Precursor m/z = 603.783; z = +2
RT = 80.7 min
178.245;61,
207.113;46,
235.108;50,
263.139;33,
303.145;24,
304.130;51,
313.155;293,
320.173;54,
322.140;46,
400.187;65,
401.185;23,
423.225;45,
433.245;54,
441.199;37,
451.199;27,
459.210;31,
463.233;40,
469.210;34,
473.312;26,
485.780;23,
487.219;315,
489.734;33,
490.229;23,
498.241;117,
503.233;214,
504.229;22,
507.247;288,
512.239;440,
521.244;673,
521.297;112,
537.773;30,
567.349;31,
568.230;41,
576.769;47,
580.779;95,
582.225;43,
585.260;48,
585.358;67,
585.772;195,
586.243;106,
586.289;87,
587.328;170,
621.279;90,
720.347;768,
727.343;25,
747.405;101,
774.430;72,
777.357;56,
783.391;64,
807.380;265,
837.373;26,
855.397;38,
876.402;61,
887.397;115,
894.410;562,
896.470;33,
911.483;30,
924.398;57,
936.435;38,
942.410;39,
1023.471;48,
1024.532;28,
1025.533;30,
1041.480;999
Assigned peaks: 313.155 -> y2, 400.187 -> y3, 487.219 -> y4, 586.289 -> y5, 887.397 -> y7, 320.173 -> b2, 621.279 -> b4, 720.347 -> b5, 807.380 -> b6, 894.410 -> b7, 1041.480 -> b8, 521.244 -> b8^2+, 469.210 -> y4-H2O, 303.145 -> b2-NH3, 876.402 -> b7-H2O, 1023.471 -> b8-H2O, 512.239 -> b8-H2O^2+, 207.113 -> int. SF-CO, 235.108 -> int. SF, 304.130 -> int. SSF-H2O, 322.140 -> int. SSF, 401.185 -> int. WDV
Leading candidate: YRWDVSSFF (near certain)
Modifications: none; Formula: C59H75N13O15; Calculated mass: 1205.5506 Da; Source protein: RING finger protein 145 (RNF145, Q96MT1); Residues: 27-35; Neutral mass: 1205.551 Da; Order taken from the database: Y1-R2, W3-D4

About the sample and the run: The sample is from Homo sapiens. Conditions of this sample: material: CD34-enriched hematopoietic progenitor cells from mobilized blood; clinical group: benign (no hematological malignancy); extract: HLA class I peptides (W6/32 immunoaffinity); method: nano-LC-MS/MS, Orbitrap Fusion Lumos, CID, positive. Measurement was carried out with no protease digestion. The method of fragmentation was CID.